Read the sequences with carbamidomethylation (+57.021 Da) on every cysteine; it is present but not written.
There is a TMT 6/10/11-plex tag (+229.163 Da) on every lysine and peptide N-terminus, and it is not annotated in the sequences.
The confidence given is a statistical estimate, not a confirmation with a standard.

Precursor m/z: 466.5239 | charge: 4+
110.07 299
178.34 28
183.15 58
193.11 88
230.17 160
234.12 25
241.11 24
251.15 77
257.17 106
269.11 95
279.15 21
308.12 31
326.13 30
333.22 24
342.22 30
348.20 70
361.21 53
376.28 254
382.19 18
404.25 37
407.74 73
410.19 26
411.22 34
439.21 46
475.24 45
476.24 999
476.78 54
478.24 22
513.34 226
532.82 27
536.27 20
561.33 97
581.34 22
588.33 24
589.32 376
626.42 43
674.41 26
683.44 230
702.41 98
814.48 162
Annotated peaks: 376.28 is y1, 513.34 is y2, 257.17 is y2++, 626.42 is y3, 683.44 is y4, 342.22 is y4++, 814.48 is y5, 407.74 is y5++, 532.82 is y7++, 581.34 is y8++, 361.21 is b1, 476.24 is b2, 589.32 is b3, 702.41 is b4, 333.22 is a1, 561.33 is a3, 674.41 is a4, 241.11 is internal HM-CO, 251.15 is internal LH, 269.11 is internal HM, 326.13 is internal HMG, 348.20 is internal PLH, 382.19 is internal LHM, 439.21 is internal LHMG, 536.27 is internal PLHMG, 110.07 is H immonium, 230.17 is cleaved tag
Shortlist: {"MDLLPLHMGLHK": 0.99}
PTMs: only the fixed ones | Share of listed intensity explained: 88% | Bond coverage: 10 of 11 | Order not fixed by the main ion series: L6-H7

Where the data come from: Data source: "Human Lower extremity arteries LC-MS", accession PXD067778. This one is from Homo sapiens. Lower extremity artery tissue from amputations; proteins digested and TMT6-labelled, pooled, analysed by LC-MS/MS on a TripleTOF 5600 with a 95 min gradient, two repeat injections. Experimental condition: material: lower extremity artery. Digestion of the proteins employed trypsin. Measured on TripleTOF 5600 (HCD).